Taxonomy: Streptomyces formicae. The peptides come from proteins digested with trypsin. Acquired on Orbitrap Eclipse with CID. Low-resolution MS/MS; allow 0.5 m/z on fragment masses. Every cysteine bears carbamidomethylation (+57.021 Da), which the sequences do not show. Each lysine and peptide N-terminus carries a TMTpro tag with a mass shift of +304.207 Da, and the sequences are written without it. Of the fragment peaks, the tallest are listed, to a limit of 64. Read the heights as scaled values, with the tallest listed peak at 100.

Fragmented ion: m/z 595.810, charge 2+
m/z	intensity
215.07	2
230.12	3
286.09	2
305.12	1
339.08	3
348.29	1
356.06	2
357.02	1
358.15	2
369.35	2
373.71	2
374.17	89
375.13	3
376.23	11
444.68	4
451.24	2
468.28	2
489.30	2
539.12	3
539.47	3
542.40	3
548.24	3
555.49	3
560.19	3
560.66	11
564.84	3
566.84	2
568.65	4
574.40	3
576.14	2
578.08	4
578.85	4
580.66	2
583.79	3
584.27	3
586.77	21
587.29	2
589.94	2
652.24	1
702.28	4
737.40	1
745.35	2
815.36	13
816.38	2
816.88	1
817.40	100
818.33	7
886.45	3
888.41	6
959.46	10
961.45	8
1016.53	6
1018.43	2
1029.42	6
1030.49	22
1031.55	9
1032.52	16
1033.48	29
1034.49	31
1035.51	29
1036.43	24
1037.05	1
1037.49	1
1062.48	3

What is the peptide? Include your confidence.
AYYDAAGR - near certain, 99%

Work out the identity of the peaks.
* 374.17 = y4
* 375.13 = y4 M+1
* 376.23 = b1
* 489.30 = y5
* 586.77 = precursor-H2O^2
* 702.28 = b3
* 815.36 = y7
* 816.38 = y7 M+1
* 817.40 = b4
* 818.33 = b4 M+1
* 888.41 = b5
* 959.46 = b6
* 1016.53 = b7

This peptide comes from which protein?
Transcriptional regulator, TetR family (KY5_1072, A0A291Q2V2), residues 125 to 132.

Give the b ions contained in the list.
b1, b3, b4, b5, b6 and b7.